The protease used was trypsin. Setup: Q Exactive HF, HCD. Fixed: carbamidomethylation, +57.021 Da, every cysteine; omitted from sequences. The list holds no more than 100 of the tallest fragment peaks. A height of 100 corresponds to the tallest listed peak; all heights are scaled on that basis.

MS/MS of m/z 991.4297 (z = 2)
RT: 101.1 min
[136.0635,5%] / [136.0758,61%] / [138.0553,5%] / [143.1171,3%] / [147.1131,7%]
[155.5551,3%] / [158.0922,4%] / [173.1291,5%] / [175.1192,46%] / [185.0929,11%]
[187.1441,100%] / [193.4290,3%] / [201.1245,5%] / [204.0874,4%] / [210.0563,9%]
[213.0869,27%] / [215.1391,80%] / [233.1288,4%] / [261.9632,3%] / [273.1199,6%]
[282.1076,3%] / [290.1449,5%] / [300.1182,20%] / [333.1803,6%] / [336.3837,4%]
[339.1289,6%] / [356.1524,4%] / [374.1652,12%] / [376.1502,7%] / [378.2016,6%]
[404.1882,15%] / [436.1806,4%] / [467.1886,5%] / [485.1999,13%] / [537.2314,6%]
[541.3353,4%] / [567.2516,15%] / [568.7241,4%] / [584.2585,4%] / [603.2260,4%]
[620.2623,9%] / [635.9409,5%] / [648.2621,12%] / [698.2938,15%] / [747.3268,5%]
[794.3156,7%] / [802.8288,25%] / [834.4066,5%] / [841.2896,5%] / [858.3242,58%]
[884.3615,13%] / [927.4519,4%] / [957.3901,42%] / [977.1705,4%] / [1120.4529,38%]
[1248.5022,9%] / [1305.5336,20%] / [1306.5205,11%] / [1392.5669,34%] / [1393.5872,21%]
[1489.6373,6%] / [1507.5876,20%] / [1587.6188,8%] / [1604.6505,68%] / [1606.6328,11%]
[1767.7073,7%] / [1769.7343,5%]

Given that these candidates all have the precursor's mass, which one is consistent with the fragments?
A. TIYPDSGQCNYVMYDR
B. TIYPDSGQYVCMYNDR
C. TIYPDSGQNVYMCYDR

Answer: B

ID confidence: confident
Peak annotations: 136.0758 [imm. Y] | 158.0922 [y1-NH3] | 175.1192 [y1] | 185.0929 [int. PD-CO] | 187.1441 [a2] | 213.0869 [int. PD] | 215.1391 [b2] | 273.1199 [y2-NH3] | 282.1076 [int. PDS-H2O] | 290.1449 [y2] | 300.1182 [int. PDS] | 376.1502 [int. YPD] | 378.2016 [b3] | 404.1882 [y3] | 436.1806 [int. SGQY] | 485.1999 [int. PDSGQ] | 567.2516 [y4] | 648.2621 [int. PDSGQY] | 698.2938 [y5] | 794.3156 [y13-NH3^2] | 802.8288 [y13^2] | 841.2896 [y6-NH3] | 858.3242 [y6] | 884.3615 [y14^2] | 957.3901 [y7] | 1120.4529 [y8] | 1248.5022 [y9] | 1305.5336 [y10] | 1392.5669 [y11] | 1507.5876 [y12] | 1587.6188 [y13-NH3] | 1604.6505 [y13] | 1767.7073 [y14]